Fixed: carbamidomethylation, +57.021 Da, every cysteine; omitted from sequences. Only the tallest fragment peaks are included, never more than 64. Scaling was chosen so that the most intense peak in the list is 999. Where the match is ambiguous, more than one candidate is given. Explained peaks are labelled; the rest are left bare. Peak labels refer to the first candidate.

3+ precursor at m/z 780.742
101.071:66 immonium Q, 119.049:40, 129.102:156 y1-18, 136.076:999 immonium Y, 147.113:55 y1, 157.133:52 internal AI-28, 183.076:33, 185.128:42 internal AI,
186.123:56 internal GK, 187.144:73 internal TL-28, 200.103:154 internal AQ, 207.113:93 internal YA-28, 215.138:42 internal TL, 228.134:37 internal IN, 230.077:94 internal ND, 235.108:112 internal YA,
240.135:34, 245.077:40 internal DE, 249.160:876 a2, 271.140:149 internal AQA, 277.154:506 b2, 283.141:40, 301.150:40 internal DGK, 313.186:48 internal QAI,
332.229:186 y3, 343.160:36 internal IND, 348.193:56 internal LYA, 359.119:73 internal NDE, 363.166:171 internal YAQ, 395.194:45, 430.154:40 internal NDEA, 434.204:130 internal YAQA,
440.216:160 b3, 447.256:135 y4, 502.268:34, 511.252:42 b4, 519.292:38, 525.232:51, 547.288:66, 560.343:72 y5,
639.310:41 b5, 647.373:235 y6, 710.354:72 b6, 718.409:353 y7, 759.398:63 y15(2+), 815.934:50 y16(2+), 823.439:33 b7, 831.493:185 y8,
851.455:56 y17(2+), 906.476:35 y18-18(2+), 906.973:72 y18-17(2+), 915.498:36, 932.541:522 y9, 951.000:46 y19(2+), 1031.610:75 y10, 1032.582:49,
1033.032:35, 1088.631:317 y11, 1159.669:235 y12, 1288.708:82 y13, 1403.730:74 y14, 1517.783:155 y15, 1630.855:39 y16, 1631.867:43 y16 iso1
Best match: YLYAQAINDEAGVTLASIDGKK (99%)
Mods: none
From protein: Large ribosomal subunit protein uL18 (rplR, A0AAI8MM60)
Species: Helicobacter cinaedi
Neutral mass: 2339.204 Da

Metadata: Organism(s): Helicobacter cinaedi CCUG 18818 = ATCC BAA-847. Sample conditions: strain: ATCC BAA-847. Protease used: trypsin. The instrument was Q Exactive HF.